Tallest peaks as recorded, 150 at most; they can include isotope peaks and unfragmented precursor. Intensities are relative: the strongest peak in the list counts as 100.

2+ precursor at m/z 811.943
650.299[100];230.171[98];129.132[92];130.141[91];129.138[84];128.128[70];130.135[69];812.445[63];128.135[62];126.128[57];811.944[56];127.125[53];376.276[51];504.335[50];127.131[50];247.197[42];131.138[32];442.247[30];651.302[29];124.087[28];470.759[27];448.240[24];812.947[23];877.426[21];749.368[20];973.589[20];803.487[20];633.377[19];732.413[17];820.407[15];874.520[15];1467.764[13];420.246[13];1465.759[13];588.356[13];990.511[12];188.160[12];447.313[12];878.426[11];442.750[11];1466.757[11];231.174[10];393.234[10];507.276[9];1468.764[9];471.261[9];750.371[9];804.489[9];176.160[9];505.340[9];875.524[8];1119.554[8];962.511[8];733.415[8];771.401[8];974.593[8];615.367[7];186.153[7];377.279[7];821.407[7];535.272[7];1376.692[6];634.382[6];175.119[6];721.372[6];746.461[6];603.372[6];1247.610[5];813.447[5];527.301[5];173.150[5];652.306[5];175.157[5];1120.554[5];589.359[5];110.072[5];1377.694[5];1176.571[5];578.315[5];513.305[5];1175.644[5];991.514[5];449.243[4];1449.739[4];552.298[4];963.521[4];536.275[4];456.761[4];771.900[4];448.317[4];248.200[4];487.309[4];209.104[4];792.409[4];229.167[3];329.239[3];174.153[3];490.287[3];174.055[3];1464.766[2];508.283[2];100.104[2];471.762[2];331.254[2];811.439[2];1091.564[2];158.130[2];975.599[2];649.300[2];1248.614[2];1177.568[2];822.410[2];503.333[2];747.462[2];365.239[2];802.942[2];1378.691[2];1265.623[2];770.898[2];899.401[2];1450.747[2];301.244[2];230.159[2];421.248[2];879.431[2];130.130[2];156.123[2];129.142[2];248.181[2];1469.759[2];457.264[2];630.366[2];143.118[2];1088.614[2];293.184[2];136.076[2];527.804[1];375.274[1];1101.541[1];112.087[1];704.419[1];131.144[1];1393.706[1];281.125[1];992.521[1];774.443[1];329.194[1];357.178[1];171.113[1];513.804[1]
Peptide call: (tmt)-W(diox)SDVAGLEGAK(tmt)
Confidence in the match: 90%
Close rivals: -
Mods: a TMT 6/10/11-plex tag on the N-terminus, dioxidation on W1 and a TMT 6/10/11-plex tag on K11
Formula: C66[13C]8H117N15[15N]2O23
Calculated monoisotopic mass: 1621.8717 Da
Matched intensity: 78%
Precursor neutral mass: 1621.871 Da
Labelled peaks:
376.276	y1
447.313	y2
504.335	y3
633.377	y4
746.461	y5
803.487	y6
874.520	y7
973.589	y8
1088.614	y9
1175.644	y10
448.240	b1
535.272	b2
650.299	b3
749.368	b4
820.407	b5
877.426	b6
990.511	b7
1119.554	b8
1176.571	b9
1247.610	b10
487.309	y3-NH3
615.367	y4-H2O
1101.541	b8-H2O
420.246	a1
507.276	a2
721.372	a4
792.409	a5
962.511	a7
1091.564	a8
802.942	prec-H2O 2+
811.944	prec 2+
143.118	VA-CO internal
171.113	VA internal
357.178	GLEG internal
230.171	tag ion
126.128	tag reporter
127.125	tag reporter
127.131	tag reporter
128.128	tag reporter
128.135	tag reporter
129.132	tag reporter
129.138	tag reporter
129.142	tag reporter
130.130	tag reporter
130.135	tag reporter
130.141	tag reporter
131.138	tag reporter
131.144	tag reporter
231.174	tag ion iso1
377.279	y1 iso1
421.248	a1 iso1
448.317	y2 iso1
449.243	b1 iso1
505.340	y3 iso1
508.283	a2 iso1
536.275	b2 iso1
634.382	y4 iso1
651.302	b3 iso1
652.306	b3 iso2
747.462	y5 iso1
750.371	b4 iso1
804.489	y6 iso1
812.445	prec 2+ iso1
812.947	prec 2+ iso2
813.447	prec 2+ iso3
821.407	b5 iso1
822.410	b5 iso2
875.524	y7 iso1
878.426	b6 iso1
879.431	b6 iso2
963.521	a7 iso1
974.593	y8 iso1
975.599	y8 iso2
991.514	b7 iso1
992.521	b7 iso2
1120.554	b8 iso1
1177.568	b9 iso1
1248.614	b10 iso1

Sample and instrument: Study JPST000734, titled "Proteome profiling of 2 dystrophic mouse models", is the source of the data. The sample was taken from Mus musculus. Sample conditions: strain: C57BL/6 background; material: tibialis anterior muscle; health: mixed: healthy and Duchenne muscular dystrophy models; multiplexed genotypes: wild type, mdx, mdx52 (3 mice each); fraction: IEF fraction 37. Proteolysis: trypsin. Spectra from Q Exactive, fragmentation method HCD.